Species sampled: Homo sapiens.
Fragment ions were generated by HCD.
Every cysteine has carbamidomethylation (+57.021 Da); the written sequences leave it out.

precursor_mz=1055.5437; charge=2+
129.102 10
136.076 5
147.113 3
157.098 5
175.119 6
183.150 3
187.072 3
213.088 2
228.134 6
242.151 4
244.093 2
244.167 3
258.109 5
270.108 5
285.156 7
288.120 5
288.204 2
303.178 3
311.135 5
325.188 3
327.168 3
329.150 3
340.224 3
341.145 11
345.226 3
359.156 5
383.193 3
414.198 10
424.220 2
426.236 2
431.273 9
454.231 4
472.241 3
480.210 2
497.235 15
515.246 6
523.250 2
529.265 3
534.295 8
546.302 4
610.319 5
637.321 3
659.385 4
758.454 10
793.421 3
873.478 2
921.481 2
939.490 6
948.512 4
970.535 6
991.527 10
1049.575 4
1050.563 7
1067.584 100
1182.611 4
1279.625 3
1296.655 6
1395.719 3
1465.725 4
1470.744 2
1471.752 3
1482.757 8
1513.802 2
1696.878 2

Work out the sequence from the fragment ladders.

Neutral mass 2109.073 Da (precursor m/z 1055.5437, 2+).

Stepping through the y ions from the C-terminus, beginning from water plus a proton (19.018):
y1 147.113: +128.095 = K
y3 431.273: +284.160 = a gap that could be Q + R
y4 546.302: +115.029 = D
y5 659.385: +113.083 = L/I
y6 758.454: +99.069 = V
y7 873.478: +115.024 = D
y8 970.535: +97.057 = P
y9 1067.584: +97.049 = P
y10 1182.611: +115.027 = D
y11 1296.655: +114.044 = N
y12 1395.719: +99.064 = V
y13 1482.757: +87.038 = S
y15 1696.878: +214.121 = a gap that could be L/I + T
From the last y ion to the whole peptide (MH+): 413.20 = unidentified residues

b ions: N-terminus first, starting mass one proton (1.007):
b(n) 157.098: +156.091 = a gap that could be R, or G + V
b(n) 228.134: +71.036 = A
b(n) 285.156: +57.022 = G
b(n) 414.198: +129.042 = E
b(n) 515.246: +101.048 = T

The complement of y 1482.757 lies 113.08 from b 515.246: L/I

Together the steps give <156.091>AGETLSVNDPPDVLD<284.160>K, with each open stretch written as its mass. L is written for L/I.

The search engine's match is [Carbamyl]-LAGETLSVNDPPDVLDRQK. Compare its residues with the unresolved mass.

[Carbamyl]-L weighs 156.090, for the gap of 156.091.
RQ weighs 284.160, for the gap of 284.160.
Whole peptide: calculated 2109.070 Da, measured 2109.073.

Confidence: 99%
Labelled peaks:
mz,ion
147.113,y1
431.273,y3
546.302,y4
659.385,y5
758.454,y6
873.478,y7
970.535,y8
1067.584,y9
534.295,y9^2
1182.611,y10
1296.655,y11
1395.719,y12
1482.757,y13
1696.878,y15
157.098,b1
228.134,b2
285.156,b3
414.198,b4
515.246,b5
1049.575,y9-H2O
1050.563,y9-NH3
1279.625,y11-NH3
1465.725,y13-NH3
497.235,b5-H2O
610.319,b6-H2O
129.102,a1
187.072,int GE
213.088,int DP
258.109,int AGE
270.108,int GET-H2O
288.120,int GET
359.156,int AGET
637.321,int PPDVLD